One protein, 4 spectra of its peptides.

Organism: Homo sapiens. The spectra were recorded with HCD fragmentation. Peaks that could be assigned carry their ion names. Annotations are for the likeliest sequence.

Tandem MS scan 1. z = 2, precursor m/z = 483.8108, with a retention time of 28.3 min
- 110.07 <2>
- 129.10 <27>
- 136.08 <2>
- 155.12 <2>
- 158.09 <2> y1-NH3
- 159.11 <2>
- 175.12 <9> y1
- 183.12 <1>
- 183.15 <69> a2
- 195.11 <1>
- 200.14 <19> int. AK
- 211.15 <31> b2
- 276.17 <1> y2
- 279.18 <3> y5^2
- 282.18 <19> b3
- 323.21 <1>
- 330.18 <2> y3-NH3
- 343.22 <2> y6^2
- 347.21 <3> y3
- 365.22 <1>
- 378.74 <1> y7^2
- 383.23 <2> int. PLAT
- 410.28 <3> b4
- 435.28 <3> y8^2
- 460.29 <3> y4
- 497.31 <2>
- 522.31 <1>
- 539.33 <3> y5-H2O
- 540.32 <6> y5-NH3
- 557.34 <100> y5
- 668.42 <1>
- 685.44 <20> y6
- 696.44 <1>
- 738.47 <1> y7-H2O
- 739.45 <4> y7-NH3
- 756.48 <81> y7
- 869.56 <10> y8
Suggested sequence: PIAKPLATR
Match confidence: 99%

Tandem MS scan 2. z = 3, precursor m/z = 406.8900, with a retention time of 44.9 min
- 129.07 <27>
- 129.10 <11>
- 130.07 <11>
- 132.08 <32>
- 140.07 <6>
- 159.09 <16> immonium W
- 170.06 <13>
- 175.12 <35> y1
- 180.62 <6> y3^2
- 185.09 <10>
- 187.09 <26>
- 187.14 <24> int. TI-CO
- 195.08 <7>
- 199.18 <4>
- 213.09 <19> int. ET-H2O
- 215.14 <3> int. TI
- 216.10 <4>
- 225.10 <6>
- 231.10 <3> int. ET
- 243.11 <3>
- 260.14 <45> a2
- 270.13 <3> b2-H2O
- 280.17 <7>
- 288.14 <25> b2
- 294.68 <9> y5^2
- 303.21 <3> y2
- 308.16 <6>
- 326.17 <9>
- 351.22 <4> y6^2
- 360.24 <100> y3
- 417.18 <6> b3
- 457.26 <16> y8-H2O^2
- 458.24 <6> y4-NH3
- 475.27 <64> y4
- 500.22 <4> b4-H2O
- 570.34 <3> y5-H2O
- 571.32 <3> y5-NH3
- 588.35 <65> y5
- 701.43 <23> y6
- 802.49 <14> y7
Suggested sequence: TWETILDGKR
Match confidence: 99%

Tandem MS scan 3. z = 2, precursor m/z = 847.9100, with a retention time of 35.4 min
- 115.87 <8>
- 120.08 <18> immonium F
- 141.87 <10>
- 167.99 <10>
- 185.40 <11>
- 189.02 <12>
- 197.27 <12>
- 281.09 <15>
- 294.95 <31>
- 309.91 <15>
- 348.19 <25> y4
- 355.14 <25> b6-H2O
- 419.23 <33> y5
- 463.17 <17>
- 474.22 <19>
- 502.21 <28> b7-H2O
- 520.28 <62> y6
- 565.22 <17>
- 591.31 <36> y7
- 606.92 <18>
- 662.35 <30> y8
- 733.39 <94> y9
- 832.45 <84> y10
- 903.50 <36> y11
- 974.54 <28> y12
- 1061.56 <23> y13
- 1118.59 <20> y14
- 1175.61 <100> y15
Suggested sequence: GSGGGGFGGSAAVAAATASGGK
Match confidence: 99%

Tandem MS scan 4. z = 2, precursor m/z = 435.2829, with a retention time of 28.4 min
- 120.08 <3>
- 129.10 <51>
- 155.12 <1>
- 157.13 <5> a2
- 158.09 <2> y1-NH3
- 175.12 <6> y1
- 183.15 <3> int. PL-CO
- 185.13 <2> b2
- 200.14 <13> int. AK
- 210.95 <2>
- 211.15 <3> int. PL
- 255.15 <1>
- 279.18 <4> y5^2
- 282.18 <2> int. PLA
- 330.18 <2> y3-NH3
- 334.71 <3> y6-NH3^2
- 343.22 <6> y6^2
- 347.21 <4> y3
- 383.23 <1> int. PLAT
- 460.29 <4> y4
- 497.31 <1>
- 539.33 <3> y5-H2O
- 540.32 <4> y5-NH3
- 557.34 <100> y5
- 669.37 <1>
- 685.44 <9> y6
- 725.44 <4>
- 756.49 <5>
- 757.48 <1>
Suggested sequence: IAKPLATR
Match confidence: 99%

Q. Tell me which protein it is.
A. Polycomb protein SUZ12 (SUZ12, Q15022).

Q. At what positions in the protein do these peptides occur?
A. GSGGGGFGGSAAVAAATASGGK (19-40), TWETILDGKR (333-342), PIAKPLATR (372-380), IAKPLATR (373-380).

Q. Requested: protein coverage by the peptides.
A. 41 of the 739 residues, or 6%.